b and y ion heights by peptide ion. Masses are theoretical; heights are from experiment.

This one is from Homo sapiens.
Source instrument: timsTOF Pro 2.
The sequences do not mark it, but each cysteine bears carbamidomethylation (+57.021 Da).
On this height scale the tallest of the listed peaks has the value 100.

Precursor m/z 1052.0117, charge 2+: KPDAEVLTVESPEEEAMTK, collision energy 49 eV
[541.262]=28 "b5"
[640.330]=22 "b6"
[854.462]=31 "b8"
[934.419]=100 "y8"
[1150.493]=55 "y10"
[1169.605]=32 "b11"

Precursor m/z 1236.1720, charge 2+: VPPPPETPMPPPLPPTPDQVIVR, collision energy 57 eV
[391.234]=89 "b4"
[614.398]=100 "y5"
[718.377]=71 "b7"
[946.470]=29 "b9"
[1121.631]=45 "y10"
[1234.715]=41 "y11"
[1237.629]=78 "b12"
[1428.821]=39 "y13"
[1525.874]=76 "y14"

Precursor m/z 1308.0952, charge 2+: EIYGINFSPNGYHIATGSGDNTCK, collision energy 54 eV
[576.303]=25 "b5"
[690.346]=55 "b6"
[694.282]=59 "y6"
[838.336]=59 "y8"
[924.446]=100 "b8"
[939.384]=59 "y9"

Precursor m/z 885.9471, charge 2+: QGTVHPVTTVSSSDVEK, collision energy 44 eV
[386.203]=14 "b4"
[523.262]=100 "b5"
[620.315]=55 "b6"
[751.347]=58 "y7"
[850.415]=63 "y8"
[921.479]=61 "b9"
[1020.547]=82 "b10"
[1052.511]=16 "y10"
[1248.632]=46 "y12"
[1495.739]=7 "b15"

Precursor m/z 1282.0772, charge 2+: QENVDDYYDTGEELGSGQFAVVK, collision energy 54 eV
[345.250]=48 "y3"
[563.355]=42 "y5"
[701.274]=79 "b6"
[892.489]=35 "y9"
[1005.573]=51 "y10"
[1027.400]=42 "b8"
[1134.615]=100 "y11"
[1421.727]=83 "y14"

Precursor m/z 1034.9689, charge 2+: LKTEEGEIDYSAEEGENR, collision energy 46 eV
[475.226]=78 "y4"
[601.319]=50 "b5"
[733.311]=61 "y6"
[787.383]=31 "b7"
[804.348]=100 "y7"
[891.380]=46 "y8"
[900.467]=74 "b8"
[1178.558]=36 "b10"

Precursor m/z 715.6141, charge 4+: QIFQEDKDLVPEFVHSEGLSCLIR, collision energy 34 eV
[288.203]=30 "y2"
[474.253]=23 "y8++"
[559.280]=41 "b9++"
[561.318]=35 "y4"
[586.298]=15 "y10++"
[648.350]=35 "y5"
[709.366]=33 "y12++"
[761.346]=9 "b6"
[761.434]=30 "y6"
[773.888]=55 "y13++"
[818.455]=41 "y7"
[822.414]=100 "y14++"
[871.948]=46 "y15++"
[947.498]=25 "y8"
[1004.468]=8 "b8"
[1034.530]=18 "y9"
[1107.565]=33 "y19++"
[1117.552]=60 "b9"
[1171.589]=21 "y10"
[1216.621]=20 "b10"
[1270.657]=13 "y11"

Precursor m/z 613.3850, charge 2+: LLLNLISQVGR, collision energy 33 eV
[331.209]=42 "y3"
[454.302]=19 "b4"
[459.267]=40 "y4"
[546.299]=75 "y5"
[659.383]=100 "y6"
[680.471]=16 "b6"
[772.468]=30 "y7"
[886.510]=23 "y8"
[999.595]=42 "y9"

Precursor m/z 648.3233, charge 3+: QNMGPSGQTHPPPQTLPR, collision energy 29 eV
[374.149]=49 "b3"
[385.256]=45 "y3"
[431.171]=43 "b4"
[453.264]=48 "y8++"
[521.793]=47 "y9++"
[665.304]=34 "b13++"
[708.373]=62 "y13++"
[711.415]=25 "y6"
[756.900]=80 "y14++"
[785.410]=100 "y15++"
[808.468]=20 "y7"
[850.930]=37 "y16++"
[901.383]=22 "b9"
[905.520]=24 "y8"
[907.952]=62 "y17++"